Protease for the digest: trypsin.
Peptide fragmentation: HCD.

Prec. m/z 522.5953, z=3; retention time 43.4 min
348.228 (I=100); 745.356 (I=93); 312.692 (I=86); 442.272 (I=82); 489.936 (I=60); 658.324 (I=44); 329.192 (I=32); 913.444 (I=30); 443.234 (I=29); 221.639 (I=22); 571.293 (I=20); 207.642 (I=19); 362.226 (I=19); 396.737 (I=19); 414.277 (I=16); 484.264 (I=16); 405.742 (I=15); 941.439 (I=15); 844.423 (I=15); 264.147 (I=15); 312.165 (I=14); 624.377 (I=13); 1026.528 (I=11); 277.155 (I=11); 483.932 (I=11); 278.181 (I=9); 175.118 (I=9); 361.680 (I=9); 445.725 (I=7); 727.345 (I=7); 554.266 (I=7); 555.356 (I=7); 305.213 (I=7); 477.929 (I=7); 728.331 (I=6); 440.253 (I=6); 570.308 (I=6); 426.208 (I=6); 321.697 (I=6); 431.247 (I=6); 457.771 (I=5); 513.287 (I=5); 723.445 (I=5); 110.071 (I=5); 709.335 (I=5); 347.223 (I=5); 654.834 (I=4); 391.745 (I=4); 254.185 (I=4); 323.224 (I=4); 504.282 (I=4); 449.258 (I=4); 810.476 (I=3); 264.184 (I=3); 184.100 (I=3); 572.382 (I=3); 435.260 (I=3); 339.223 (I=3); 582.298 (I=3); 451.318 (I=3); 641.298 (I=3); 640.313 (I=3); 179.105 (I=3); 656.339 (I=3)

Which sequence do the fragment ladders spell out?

The precursor appears at m/z 522.5953 with charge 3+; its neutral mass is 1564.764 Da.

Stepping through the y ions from the C-terminus, beginning from water plus a proton (19.018):
y1 175.118: +156.100 = R
y3 329.192: +154.074 = a gap, perhaps G + P
y4 443.234: +114.042 = N
y5 571.293: +128.059 = Q
y6 658.324: +87.031 = S
y7 745.356: +87.032 = S
y8 844.423: +99.067 = V
The whole peptide (MH+) lies 721.35 above the last y ion, matching unidentified residues

b series read N-terminus first; origin at a proton (1.007):
b1 442.272: +441.265 = H with the terminal +304.21
b2 555.356: +113.084 = L/I

The complement of y 844.423 lies 167.00 from b 555.356: S(+79.97)

Sequence with mass gaps: [TMTpro]-HLS[Phospho]VSSQN{154.074}R. Mass does not tell L from I, so L stands for either.

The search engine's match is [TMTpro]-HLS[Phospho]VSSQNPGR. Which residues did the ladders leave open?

PG accounts for the 154.074 gap (calc. 154.074).
Whole peptide: calculated 1564.768 Da, measured 1564.764.

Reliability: 0.99
Matched peaks: H immonium 110.071 | y1 175.118 | b1^2+ 221.639 | b2^2+ 278.181 | tag ion 305.213 | y3-17 312.165 | b3-98^2+ 312.692 | y3 329.192 | b3^2+ 361.680 | b4-98^2+ 362.226 | b5-98^2+ 405.742 | a1 414.277 | y4-17 426.208 | b1 442.272 | y4 443.234 | b5-18^2+ 445.725 | b6-98^2+ 449.258 | prec-98^3+ 489.936 | b7-98^2+ 513.287 | y5-17 554.266 | b2 555.356 | b8-98^2+ 570.308 | y5 571.293 | b3-98 624.377 | y6-18 640.313 | y6-17 641.298 | y6 658.324 | b4-98 723.445 | y7-18 727.345 | y7-17 728.331 | y7 745.356 | b5-98 810.476 | y8 844.423 | y9-98 913.444 | y10-98 1026.528